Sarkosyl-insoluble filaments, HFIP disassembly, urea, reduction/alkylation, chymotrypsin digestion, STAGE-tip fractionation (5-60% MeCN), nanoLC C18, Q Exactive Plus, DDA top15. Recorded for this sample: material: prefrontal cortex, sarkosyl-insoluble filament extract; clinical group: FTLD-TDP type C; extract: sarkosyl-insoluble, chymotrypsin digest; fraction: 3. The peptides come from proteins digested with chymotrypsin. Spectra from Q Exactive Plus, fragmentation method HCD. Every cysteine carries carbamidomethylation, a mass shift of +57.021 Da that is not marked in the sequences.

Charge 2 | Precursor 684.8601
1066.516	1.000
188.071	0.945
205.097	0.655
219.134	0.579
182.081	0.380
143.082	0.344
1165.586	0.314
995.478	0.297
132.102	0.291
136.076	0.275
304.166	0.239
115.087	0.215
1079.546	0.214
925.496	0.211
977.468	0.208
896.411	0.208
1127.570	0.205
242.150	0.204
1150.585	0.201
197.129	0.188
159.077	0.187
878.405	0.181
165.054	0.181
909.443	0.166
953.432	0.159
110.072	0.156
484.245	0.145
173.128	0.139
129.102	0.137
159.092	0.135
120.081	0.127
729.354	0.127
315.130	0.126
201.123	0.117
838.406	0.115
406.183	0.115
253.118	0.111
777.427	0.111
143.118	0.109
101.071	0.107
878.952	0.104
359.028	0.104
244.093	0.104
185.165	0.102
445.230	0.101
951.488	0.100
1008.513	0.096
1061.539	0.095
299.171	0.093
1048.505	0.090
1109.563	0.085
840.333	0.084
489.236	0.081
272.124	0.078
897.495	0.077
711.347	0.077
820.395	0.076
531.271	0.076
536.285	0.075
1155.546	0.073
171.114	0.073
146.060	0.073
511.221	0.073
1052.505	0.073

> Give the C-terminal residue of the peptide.
That is leucine or isoleucine (L/I).

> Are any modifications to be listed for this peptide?
Nope.

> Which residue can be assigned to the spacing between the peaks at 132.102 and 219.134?
The spacing comes out at 87.032. That corresponds to serine (S), residue mass 87.032.

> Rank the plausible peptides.
AAVGDLLHSSQASL - 99%

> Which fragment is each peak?
y2 219.134
b2 143.082
y1 132.102
a2 115.087
b11 1079.546
y11 1127.570
b3 242.150
b12 1150.585
H immonium 110.072
y7 729.354
y2-H2O 201.123
b8 777.427
Q immonium 101.071
b10 951.488
b11-H2O 1061.539
b4 299.171
y11-H2O 1109.563
internal VGD 272.124
y7-H2O 711.347
b11-H2O++ 531.271